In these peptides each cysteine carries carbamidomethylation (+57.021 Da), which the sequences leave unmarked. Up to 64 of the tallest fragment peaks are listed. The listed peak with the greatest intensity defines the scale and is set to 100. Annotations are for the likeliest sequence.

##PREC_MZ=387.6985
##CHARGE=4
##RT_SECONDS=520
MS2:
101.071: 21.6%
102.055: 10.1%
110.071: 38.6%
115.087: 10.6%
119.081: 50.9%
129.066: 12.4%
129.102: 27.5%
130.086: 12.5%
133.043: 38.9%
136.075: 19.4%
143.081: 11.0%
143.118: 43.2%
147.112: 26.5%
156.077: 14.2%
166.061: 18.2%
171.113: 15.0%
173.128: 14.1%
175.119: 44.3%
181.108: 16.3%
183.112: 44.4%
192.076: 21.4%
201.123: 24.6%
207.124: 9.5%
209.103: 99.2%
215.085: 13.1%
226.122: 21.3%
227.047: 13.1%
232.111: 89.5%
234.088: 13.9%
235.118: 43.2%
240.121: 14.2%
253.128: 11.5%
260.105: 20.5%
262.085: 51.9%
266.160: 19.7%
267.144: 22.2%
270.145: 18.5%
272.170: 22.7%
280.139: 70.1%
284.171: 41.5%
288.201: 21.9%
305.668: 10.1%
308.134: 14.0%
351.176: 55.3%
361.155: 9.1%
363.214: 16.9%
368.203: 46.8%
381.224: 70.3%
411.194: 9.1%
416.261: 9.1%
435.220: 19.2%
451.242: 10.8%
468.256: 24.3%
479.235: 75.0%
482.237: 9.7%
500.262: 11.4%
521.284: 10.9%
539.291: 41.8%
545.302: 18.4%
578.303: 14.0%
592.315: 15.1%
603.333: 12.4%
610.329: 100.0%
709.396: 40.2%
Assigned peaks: {"y1 +K": 147.112, "y2 +H": 284.171, "y3 +P": 381.224, "y4 +S": 468.256, "y5 +A": 539.291, "y6 +A": 610.329, "y6 2+": 305.668, "y7 +V": 709.396, "y8 2+ +C": 435.220, "b2 +AH": 209.103, "b3 +A": 280.139, "b4 +A": 351.176, "b5 +Q": 479.235, "b5 2+": 240.121, "b6 +V": 578.303, "y1-H2O": 129.102, "y1-NH3": 130.086, "y2-H2O": 266.160, "y2-NH3": 267.144, "y3-H2O": 363.214, "y5-H2O": 521.284, "y6-H2O": 592.315, "a2": 181.108, "a5": 451.242, "AA-CO internal": 115.087, "AA internal": 143.081, "VA-CO internal": 143.118, "VA internal": 171.113, "VT-CO internal": 173.128, "VT-H2O internal": 183.112, "VT internal": 201.123, "PH-CO internal": 207.124, "CV-CO internal": 232.111, "TC-CO internal": 234.088, "PH internal": 235.118, "CV internal": 260.105, "TC internal": 262.085, "VTC internal": 361.155, "immonium Q": 101.071, "immonium H": 110.071, "immonium C(cam)": 133.043}
Leading candidate: AHAAQVTCVAASPHK, almost certain, 99%
Modifications: only the fixed ones
Formula: C65H106N22O20S
Theoretical neutral mass: 1546.7674 Da
Intensity explained: 75%
Protein match: Methylosome protein WDR77 (WDR77, Q9BQA1)
Organism: Homo sapiens
Observed mass: 1546.765 Da
Order taken from the database: A1-H2

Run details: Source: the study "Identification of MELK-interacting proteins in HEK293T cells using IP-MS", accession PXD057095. The analysed material came from Homo sapiens. Sample conditions: strain: HEK293T; material: cell lysate; extract: anti-FLAG immunoprecipitate, 3×FLAG peptide eluate; time: 48 h after transfection. Enzyme: trypsin. The fragmentation method was HCD, and the measurements were made on Q Exactive HF.